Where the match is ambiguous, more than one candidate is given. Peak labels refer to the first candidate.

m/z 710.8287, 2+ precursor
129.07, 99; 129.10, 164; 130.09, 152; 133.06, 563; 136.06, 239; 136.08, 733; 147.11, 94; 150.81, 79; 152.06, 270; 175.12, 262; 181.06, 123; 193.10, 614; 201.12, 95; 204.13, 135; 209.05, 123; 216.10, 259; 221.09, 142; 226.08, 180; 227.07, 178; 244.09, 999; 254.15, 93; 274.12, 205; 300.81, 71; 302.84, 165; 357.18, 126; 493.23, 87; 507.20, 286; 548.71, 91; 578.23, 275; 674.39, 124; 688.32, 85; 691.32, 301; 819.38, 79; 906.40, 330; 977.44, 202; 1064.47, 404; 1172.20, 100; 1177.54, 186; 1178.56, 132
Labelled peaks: 175.12 [y1 +R]; 507.20 [y4 +GC[Carbamidomethyl]D]; 578.23 [y5 +A]; 691.32 [y6 +L]; 819.38 [y7 +Q]; 906.40 [y8 +S]; 977.44 [y9 +A]; 1064.47 [y10 +S]; 244.09 [b2 +DQ]; 357.18 [b3 +L]; 226.08 [b2-H2O]; 227.07 [b2-NH3]; 216.10 [a2]; 129.07 [internal AG]; 201.12 [internal LS]
Proposed sequence: DQLSASQLAGC[Carbamidomethyl]DR [0.99]
Mods: carbamidomethylation on C11
Formula: C55H93N19O23S
Precursor mass error: +1.1 ppm
Intensity explained: 46%
Bond coverage: 9 of 12
Source protein: Polysaccharide lyase family 8 protein (PROFUN_03366, A0A2P6NWB3)
Residues: 167-179
Organism: Planoprotostelium fungivorum
Observed mass: 1419.643 Da
Stretches of unproven order: D1-Q2, G10-D12

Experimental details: Species listed for the study: Lodderomyces parapsilosis and Planoprotostelium fungivorum. Conditions of this sample: material: amoeba trophozoite cytoplasmic granules; medium: 2 mM phosphate buffer with Candida parapsilosis as food; extract: 2% acetic acid extract of membrane pellet, 10 kDa concentrated. The digestion used trypsin. Instrument: Q Exactive HF.